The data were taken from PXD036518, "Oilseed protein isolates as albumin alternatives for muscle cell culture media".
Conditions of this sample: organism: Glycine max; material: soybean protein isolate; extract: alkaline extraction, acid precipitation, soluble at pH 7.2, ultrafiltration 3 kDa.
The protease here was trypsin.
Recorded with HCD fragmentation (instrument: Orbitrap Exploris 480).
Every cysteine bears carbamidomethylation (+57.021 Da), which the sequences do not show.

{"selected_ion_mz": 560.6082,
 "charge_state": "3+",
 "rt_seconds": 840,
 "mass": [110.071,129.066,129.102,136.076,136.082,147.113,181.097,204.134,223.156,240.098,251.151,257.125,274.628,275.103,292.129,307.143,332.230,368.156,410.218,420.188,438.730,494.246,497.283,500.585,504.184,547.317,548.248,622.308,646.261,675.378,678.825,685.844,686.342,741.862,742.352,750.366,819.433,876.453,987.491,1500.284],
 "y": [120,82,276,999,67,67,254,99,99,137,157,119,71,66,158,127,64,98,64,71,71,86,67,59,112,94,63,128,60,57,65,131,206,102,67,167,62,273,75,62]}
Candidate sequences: {"YQQQQQGGSQSQKGK": "99%"}
Mods: none
Elemental formula: C68H110N24O26
Theoretical neutral mass: 1678.8023 Da
Mass error: +0.3 ppm
Bond coverage: 10 of 14
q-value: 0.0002
Precursor neutral mass: 1678.803 Da
Stretches of unproven order: Y1-Q2, G8-S9, S11-Q12
Fragment annotation:
ion	m/z
y1	147.113
y2	204.134
y3	332.230
y5	547.317
y6	675.378
y8	819.433
y8^2+	410.218
y9	876.453
y9^2+	438.730
b2	292.129
b3	420.188
b4	548.248
y1-18	129.102
y10-17	987.491
y10-17^2+	494.246
y12-17^2+	622.308
y13-18^2+	685.844
y14-17^2+	750.366
b2-17	275.103
int QQ	257.125
Y immonium	136.076
y13-18^2+ isotope	686.342